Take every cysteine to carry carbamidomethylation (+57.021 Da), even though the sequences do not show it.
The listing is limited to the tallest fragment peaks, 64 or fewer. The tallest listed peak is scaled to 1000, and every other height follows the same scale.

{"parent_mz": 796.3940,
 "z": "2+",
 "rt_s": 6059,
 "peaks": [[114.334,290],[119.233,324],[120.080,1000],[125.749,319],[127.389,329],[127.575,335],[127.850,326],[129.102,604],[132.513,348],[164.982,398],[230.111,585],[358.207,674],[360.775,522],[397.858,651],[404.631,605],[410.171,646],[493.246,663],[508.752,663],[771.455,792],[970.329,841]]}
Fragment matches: 120.080 -> Imm-F; 230.111 -> y2; 358.207 -> y3; 410.171 -> b3
ID: FFDYTFASVGVKPN - 0.35 or anything else - 0.65

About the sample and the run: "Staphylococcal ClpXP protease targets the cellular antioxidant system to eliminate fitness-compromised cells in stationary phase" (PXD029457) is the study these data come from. In terms of species, the sample is from Staphylococcus aureus. Digest: trypsin. The data come from Orbitrap Fusion Lumos.